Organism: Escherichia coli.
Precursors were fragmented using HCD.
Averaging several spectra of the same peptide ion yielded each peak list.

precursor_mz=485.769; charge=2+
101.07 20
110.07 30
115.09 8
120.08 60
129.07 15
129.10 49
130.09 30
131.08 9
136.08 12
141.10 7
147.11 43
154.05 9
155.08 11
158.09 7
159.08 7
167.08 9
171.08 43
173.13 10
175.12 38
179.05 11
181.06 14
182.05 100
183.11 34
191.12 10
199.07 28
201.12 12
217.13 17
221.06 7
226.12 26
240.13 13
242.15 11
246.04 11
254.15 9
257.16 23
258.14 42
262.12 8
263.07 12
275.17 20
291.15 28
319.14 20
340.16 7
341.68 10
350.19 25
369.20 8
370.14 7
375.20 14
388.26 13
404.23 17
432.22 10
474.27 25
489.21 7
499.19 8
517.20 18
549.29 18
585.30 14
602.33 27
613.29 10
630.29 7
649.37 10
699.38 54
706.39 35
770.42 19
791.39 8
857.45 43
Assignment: ISAPQVAER (confidence 0.99)
Modifications: none
Theoretical neutral mass: 969.5243 Da
Backbone bonds with an ion: 7 of 8
Stretches of unproven order: A7-E8
Peak labels: 699.38: y6, 857.45: y8, 175.12: y1, 183.11: b2-H2O, 602.33: y5, 474.27: y4, 350.19: y6++, 101.07: Q immonium, 770.42: y7, 585.30: y5-NH3, 375.20: y3, 201.12: b2, 649.37: b7-H2O, 173.13: a2, 341.68: y6-NH3++, 254.15: b3-H2O, 158.09: y1-NH3